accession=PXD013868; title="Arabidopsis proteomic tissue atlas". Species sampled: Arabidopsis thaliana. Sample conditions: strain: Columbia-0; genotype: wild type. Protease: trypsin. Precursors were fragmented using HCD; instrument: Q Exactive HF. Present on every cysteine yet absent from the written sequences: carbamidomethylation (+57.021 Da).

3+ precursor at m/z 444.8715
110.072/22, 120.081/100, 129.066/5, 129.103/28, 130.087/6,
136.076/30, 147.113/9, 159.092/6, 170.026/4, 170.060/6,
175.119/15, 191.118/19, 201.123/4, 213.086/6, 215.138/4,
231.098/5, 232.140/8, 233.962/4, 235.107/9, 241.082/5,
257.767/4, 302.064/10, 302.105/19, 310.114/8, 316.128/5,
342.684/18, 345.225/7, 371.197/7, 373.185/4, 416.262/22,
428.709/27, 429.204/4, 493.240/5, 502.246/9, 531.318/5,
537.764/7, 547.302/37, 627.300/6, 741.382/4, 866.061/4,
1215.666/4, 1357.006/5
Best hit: EEAFDGHMAIGR [0.99]
Elemental formula: C56H85N17O19S
Precursor mass error: -0.1 ppm
Marked peaks:
m/z 175.119: y1 +R
m/z 232.140: y2 +G
m/z 345.225: y3 +I
m/z 416.262: y4 +A
m/z 547.302: y5 +M
m/z 342.684: y6²⁺ +H
m/z 741.382: y7 +G
m/z 371.197: y7²⁺
m/z 428.709: y8²⁺ +D
m/z 502.246: y9²⁺ +F
m/z 537.764: y10²⁺ +A
m/z 493.240: y9-H2O²⁺
m/z 241.082: b2-H2O
m/z 231.098: a2
m/z 310.114: int. DGH
m/z 110.072: imm. H
m/z 120.081: imm. F